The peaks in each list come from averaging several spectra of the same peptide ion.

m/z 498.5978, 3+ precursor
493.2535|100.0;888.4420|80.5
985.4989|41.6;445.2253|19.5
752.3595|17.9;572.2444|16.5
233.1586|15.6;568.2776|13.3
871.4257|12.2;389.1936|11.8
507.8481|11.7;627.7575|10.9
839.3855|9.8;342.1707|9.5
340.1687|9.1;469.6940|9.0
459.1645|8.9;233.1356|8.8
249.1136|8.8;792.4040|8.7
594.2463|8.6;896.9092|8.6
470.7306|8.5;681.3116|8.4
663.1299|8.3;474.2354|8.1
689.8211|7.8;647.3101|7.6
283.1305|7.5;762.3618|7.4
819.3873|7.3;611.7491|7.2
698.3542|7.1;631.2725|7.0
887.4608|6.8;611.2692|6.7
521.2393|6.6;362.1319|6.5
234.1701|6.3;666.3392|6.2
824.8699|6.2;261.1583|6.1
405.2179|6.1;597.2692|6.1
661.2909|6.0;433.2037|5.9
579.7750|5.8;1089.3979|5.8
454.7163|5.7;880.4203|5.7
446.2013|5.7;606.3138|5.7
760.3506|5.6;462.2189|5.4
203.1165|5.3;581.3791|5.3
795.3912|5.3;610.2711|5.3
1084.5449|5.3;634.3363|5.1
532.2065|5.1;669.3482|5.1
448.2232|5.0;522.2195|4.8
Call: FITFPPGHLYSSK (fairly high, 90%)
Calculated mass: 1492.7715 Da
Explained intensity: 41%
Bond coverage: 3 of 12
From protein: Asparagine synthetase [glutamine-hydrolyzing] (ASN1, P49094)
Residues: 171-183
Residues whose order the peaks leave open: F1-I2, T3-F4, P6-K13
Annotated peaks: 233.1586 = a2, 261.1583 = b2, 389.1936 = int. PPGH, 405.2179 = int. PGHL, 493.2535 = y9^2, 568.2776 = int. PGHLY, 606.3138 = b5, 871.4257 = y8-NH3, 888.4420 = y8, 985.4989 = y9

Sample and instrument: The sample was sourced from Zea mays. Fragmentation mode: CID.